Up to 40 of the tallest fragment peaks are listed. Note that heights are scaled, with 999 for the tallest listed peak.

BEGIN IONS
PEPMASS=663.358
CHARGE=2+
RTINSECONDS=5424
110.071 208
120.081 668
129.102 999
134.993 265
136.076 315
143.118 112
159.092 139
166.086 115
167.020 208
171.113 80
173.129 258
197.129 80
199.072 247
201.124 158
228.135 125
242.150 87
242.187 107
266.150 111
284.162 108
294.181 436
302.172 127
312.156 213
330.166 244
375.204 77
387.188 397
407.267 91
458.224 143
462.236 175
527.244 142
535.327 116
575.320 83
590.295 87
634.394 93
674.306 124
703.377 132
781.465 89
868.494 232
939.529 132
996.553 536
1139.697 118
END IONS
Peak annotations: 166.086 y1, 294.181 y2, 407.267 y3, 535.327 y4, 634.394 y5, 781.465 y6, 868.494 y7, 939.529 y8, 996.553 y9, 330.166 b3, 387.188 b4, 458.224 b5, 199.072 b2-18, 312.156 b3-18, 527.244 b6-18, 302.172 a3, 143.118 int. LG-28, 171.113 int. LG, 173.129 int. SL-28, 201.124 int. SL, 228.135 int. VQ, 242.150 int. QI, 242.187 int. IK, 375.204 int. FVQ, 462.236 int. SFVQ, 120.081 F immonium
Best candidate: (+42.01)-SSLGASFVQIKF, 99%
Modifications: acetylation on the N-terminus | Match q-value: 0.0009 | Taxon: Homo sapiens | Neutral mass: 1324.701 Da | Order taken from the database: S1-L3

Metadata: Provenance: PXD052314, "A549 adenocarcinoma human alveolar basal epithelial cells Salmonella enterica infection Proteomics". Species in the dataset: Escherichia coli and Homo sapiens. Conditions of this sample: strain: A549; material: cells. No digest: the peptides were measured without adding a protease. Instrument: Orbitrap Exploris 480 (fragmentation by HCD).